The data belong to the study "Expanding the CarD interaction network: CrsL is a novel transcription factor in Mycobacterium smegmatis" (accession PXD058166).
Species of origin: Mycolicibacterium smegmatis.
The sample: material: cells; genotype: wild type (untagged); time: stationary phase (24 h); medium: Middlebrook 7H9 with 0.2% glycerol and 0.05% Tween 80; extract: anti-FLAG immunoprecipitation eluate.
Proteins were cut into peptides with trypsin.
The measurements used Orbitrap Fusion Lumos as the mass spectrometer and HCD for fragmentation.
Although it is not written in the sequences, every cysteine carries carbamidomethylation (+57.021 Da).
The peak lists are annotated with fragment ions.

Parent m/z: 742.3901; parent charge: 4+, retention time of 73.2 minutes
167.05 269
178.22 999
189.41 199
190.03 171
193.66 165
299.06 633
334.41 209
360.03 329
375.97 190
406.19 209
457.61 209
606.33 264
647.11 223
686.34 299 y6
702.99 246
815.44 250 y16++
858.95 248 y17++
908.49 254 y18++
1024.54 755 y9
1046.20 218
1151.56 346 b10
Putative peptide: TGQEYIAQFLVSGAGGLHIPQIPDIEGR
How sure: 60%
Lower-ranked matches: none of these (40%)
Measured neutral mass: 2965.531 Da